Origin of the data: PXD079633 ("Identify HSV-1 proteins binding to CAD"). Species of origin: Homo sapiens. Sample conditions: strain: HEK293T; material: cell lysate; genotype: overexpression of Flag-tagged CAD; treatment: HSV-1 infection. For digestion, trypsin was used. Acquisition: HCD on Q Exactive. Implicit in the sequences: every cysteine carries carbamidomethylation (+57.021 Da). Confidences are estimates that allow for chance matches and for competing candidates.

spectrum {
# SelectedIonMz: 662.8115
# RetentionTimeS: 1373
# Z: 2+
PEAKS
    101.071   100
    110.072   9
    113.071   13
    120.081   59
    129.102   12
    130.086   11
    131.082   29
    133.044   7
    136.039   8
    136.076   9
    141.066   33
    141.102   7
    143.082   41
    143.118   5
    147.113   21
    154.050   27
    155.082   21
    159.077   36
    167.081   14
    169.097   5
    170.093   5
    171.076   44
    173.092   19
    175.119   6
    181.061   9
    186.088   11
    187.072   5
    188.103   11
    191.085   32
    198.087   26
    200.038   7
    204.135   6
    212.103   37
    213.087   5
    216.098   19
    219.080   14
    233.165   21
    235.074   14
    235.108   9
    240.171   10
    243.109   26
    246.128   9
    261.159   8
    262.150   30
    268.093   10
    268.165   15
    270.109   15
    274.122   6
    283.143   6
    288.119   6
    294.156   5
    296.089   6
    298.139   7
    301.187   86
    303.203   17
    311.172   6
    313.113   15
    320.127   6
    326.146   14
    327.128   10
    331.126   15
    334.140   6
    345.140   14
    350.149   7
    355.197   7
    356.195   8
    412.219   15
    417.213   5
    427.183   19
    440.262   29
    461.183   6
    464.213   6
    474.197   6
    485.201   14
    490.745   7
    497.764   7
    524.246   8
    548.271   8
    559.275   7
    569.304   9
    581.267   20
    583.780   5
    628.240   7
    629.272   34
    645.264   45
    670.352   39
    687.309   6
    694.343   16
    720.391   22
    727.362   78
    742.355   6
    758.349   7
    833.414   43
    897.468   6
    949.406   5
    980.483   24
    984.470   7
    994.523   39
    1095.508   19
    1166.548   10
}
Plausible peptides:
- GTADFYTEHGVK (firm, 99%)
Mods: none; Molecular formula: C59H85N15O20; Precursor error: -0.8 ppm; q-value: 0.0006; Organism: Homo sapiens; Stretches of unproven order: G1-T2, G10-V11
Peak identities: 110.072 [H immonium], 120.081 [F immonium], 129.102 [y1-H2O], 130.086 [y1-NH3], 131.082 [a2], 136.076 [Y immonium], 141.066 [b2-H2O], 147.113 [y1], 159.077 [b2], 212.103 [b3-H2O], 270.109 [internal TAD-H2O], 288.119 [internal TAD], 294.156 [internal HGV], 303.203 [y3], 327.128 [b4-H2O], 334.140 [internal ADF], 345.140 [b4], 417.213 [y7^2+], 440.262 [y4], 474.197 [b5-H2O], 490.745 [y8^2+], 569.304 [y5], 583.780 [y10^2+], 670.352 [y6], 833.414 [y7], 980.483 [y8], 1095.508 [y9], 1166.548 [y10]